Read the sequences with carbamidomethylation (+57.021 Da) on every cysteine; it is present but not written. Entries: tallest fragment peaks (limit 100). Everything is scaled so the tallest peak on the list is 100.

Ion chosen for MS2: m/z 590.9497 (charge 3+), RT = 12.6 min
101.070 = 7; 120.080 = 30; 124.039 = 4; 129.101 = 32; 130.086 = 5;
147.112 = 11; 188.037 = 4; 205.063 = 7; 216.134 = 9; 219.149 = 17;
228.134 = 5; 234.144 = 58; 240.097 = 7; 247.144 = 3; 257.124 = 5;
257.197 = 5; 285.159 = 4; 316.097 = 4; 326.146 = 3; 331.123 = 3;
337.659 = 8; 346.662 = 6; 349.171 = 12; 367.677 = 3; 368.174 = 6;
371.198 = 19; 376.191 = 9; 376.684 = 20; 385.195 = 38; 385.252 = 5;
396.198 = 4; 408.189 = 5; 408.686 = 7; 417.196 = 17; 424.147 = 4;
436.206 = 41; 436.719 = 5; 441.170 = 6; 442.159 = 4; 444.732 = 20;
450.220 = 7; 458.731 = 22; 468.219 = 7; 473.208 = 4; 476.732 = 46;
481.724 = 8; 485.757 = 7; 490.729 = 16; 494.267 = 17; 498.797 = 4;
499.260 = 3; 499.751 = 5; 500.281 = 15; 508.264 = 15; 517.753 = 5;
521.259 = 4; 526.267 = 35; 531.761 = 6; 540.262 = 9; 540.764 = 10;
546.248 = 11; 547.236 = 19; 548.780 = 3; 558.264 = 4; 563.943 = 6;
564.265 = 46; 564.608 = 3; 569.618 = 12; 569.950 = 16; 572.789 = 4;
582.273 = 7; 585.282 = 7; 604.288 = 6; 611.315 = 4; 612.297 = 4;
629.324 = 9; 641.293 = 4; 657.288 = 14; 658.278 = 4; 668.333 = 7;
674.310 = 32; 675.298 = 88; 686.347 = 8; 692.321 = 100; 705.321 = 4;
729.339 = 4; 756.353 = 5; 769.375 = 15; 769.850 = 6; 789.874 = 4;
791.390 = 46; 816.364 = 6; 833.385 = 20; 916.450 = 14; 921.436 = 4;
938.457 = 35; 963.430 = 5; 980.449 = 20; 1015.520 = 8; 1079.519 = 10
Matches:
1) KKQDEGM(ox)FVQQSDSK [99%]
PTMs: oxidation on M7; Formula: C73H119N21O28S; Precursor mass error: +1.0 ppm; Intensity explained: 66%; Source protein: Ribosomal protein RPL6 (RPL6, S8EXW9); Organism: Toxoplasma gondii; Neutral mass: 1769.827 Da; Order taken from the database: none
Fragment ions:
147.112	y1 +K
234.144	y2 +S
349.171	y3 +D
436.206	y4 +S
564.265	y5 +Q
692.321	y6 +Q
346.662	y6++
791.390	y7 +V
396.198	y7++
938.457	y8 +F
257.197	b2 +KK
129.101	b2++
385.252	b3 +Q
500.281	b4 +D
629.324	b5 +E
686.347	b6 +G
833.385	b7 +M(ox)
417.196	b7++
980.449	b8 +F
490.729	b8++
1079.519	b9 +V
540.262	b9++
604.288	b10++ +Q
130.086	y1-NH3
216.134	y2-H2O
546.248	y5-H2O
547.236	y5-NH3
674.310	y6-H2O
675.298	y6-NH3
337.659	y6-H2O++
921.436	y8-NH3
611.315	b5-H2O
612.297	b5-NH3
816.364	b7-NH3
408.189	b7-H2O++
408.686	b7-NH3++
916.450	b8-CH4SO
963.430	b8-NH3
481.724	b8-H2O++
1015.520	b9-CH4SO
569.618	p-CH4SO+++
205.063	internal-GM(ox)
219.149	internal-FV-CO
228.134	internal-VQ
247.144	internal-FV
257.124	internal-QQ
331.123	internal-QSD
101.070	immonium Q
120.080	immonium F
540.764	b9++ iso1
569.950	p-CH4SO+++ iso1

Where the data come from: The sample material stems from Toxoplasma gondii ME49. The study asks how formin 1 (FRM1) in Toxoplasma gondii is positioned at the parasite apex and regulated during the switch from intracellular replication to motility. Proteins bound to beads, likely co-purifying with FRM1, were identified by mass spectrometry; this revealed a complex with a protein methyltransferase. The sample: strain: ME49; extract: in-gel tryptic digest. Protease: trypsin. Note that the instrument was Orbitrap Eclipse.